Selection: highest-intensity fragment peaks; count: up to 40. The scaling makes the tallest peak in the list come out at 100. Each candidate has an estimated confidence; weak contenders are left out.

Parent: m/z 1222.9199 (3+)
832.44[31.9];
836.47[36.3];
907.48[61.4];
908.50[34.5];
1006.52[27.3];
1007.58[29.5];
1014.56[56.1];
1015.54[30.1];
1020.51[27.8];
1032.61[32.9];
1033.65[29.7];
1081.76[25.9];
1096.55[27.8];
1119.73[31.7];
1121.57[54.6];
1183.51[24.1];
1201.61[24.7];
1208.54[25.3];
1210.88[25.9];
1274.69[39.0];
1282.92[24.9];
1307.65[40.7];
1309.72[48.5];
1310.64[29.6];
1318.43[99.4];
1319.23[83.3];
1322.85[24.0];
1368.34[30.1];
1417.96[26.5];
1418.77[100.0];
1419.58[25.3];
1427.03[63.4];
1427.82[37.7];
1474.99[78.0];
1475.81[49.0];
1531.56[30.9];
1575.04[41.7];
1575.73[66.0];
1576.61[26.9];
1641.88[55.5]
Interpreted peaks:
* 836.47 = y7
* 907.48 = y8 +A
* 1006.52 = y9 +V
* 1208.54 = y11 +CV
* 1309.72 = y12 +T
* 1274.69 = y22 2+
* 1318.43 = y23 2+ +S
* 1417.96 = y25 2+ +TV
* 1474.99 = y26 2+ +L
* 1531.56 = y27 2+ +I
* 1575.04 = y28 2+ +S
* 832.44 = b7
* 1032.61 = b9 +TV
* 1014.56 = b9-H2O
* 1119.73 = y30 3+ or b10
* 908.50 = y8 M+1
* 1015.54 = b9-H2O M+1
* 1310.64 = y12 M+1
Match: YFAHSILTVSEEEWNTGETYTCVVAHEALPNR
ID confidence: probable
Alternatives: -
Modified residues: none | Molecular formula: C163H240N42O53S | Theoretical neutral mass: 3665.7097 Da | Mass error: +7.7 ppm | Explained intensity: 46% | Backbone bonds with an ion: 11 of 31 | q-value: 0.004 | Protein match: Immunoglobulin heavy constant mu (IGHM, P01871) | Neutral mass: 3665.738 Da

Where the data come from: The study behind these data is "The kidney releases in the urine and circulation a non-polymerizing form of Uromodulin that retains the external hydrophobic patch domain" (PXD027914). The sample comes from Homo sapiens. Sample conditions: method: Orbitrap Fusion Lumos, trypsin digest, CID. Cleaved with trypsin. Fragmentation used: CID. Fragments were measured at unit resolution, so match them within 0.5 m/z.